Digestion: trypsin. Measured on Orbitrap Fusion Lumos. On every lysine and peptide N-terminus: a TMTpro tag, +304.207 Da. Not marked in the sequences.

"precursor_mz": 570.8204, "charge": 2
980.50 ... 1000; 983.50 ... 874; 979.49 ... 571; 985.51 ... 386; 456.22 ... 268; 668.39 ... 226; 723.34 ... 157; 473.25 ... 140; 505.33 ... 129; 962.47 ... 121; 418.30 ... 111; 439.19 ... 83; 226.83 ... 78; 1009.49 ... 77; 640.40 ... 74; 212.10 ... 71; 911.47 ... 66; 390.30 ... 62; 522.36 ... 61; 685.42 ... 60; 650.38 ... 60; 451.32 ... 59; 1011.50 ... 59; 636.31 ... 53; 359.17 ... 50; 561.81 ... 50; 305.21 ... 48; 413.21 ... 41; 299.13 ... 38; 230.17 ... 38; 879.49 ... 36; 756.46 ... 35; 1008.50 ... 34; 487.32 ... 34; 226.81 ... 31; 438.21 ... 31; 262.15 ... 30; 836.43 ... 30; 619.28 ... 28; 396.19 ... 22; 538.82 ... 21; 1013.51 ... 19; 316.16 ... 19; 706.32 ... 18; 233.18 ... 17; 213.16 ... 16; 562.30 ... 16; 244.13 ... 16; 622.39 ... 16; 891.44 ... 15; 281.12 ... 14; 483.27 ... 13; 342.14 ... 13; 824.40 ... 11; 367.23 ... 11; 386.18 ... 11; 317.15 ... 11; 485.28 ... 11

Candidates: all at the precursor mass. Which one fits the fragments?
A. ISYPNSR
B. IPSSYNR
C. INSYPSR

Final answer: A, ISYPNSR. Match counts for b and y ions: 8 for A, 2 for B and 4 for C.

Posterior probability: 95%
Matched peaks: 262.15 is y2, 281.12 is int(PNS-H2O), 299.13 is int(PNS), 305.21 is cleaved tag, 359.17 is y3-NH3, 390.30 is a1, 418.30 is b1, 456.22 is y4-NH3, 473.25 is y4, 487.32 is b2-H2O, 505.33 is b2, 561.81 is p-H2O^2+, 562.30 is p-NH3^2+, 619.28 is y5-NH3, 636.31 is y5, 640.40 is a3, 650.38 is b3-H2O, 668.39 is b3, 706.32 is y6-NH3, 723.34 is y6, 879.49 is b5